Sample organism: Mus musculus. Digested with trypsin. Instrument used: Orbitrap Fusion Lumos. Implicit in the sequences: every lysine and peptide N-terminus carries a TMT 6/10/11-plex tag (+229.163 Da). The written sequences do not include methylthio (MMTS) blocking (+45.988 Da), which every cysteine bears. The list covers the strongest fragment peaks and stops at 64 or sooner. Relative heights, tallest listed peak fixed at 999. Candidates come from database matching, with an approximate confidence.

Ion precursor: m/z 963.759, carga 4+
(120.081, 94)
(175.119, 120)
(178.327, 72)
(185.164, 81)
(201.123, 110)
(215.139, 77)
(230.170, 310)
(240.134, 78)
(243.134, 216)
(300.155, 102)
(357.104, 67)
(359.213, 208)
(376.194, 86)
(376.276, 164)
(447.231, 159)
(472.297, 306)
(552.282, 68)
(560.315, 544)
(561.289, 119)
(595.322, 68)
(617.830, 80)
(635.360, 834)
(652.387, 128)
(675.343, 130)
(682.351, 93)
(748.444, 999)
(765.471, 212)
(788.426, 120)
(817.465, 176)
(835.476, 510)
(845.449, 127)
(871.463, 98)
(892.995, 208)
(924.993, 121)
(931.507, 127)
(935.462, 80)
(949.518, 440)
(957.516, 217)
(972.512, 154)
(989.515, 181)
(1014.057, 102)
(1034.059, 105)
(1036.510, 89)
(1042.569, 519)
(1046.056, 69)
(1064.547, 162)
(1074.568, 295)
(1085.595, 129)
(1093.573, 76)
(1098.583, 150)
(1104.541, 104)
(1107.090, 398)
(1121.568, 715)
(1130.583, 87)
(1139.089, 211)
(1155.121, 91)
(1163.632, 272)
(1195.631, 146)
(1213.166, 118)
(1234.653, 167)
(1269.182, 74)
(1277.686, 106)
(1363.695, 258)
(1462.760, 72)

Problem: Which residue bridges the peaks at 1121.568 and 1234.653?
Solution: The observed gap, 113.085, agrees with the residue mass of leucine or isoleucine (L/I), 113.084.

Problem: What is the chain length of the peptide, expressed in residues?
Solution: A total of 30 residues.

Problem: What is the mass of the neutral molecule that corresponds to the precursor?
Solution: The neutral mass is 3851.007 Da, from (m/z − 1.00728) × 4.

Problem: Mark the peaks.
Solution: 175.12 y(1) | 376.19 y(3) | 447.23 y(4) | 560.32 y(5) | 675.34 y(6) | 788.43 y(7) | 935.46 y(8) | 1036.51 y(9) | 924.99 y(14) 2+ | 989.52 y(15) 2+ | 1046.06 y(16) 2+ | 1074.57 y(17) 2+ | 1139.09 y(18) 2+ | 1195.63 y(19) 2+ | 359.21 b(1) | 472.30 b(2) | 635.36 b(3) | 748.44 b(4) | 835.48 b(5) | 949.52 b(6) | 1064.55 b(7) | 1121.57 b(8) | 1234.65 b(9) | 1363.70 b(10) | 1462.76 b(11) | 871.46 y(8)-CH4SO | 972.51 y(9)-CH4SO | 1085.60 y(10)-CH4SO | 893.00 y(14)-CH4SO 2+ | 957.52 y(15)-CH4SO 2+ | 1014.06 y(16)-CH4SO 2+ | 1042.57 y(17)-CH4SO 2+ | 1107.09 y(18)-CH4SO 2+ | 1130.58 y(18)-NH3 2+ | 1163.63 y(19)-CH4SO 2+ | 817.47 b(5)-H2O | 931.51 b(6)-H2O | 1104.54 b(8)-NH3 | 1093.57 a(8) | 201.12 internal-LS | 215.14 internal-LT | 243.13 internal-IE | 300.16 internal-GIE | 230.17 whole tag

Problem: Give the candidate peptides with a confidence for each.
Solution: ELYLSNN[+0.9840]GIEVIEGLENNNKLTM[+15.9949]LDIASNR, secure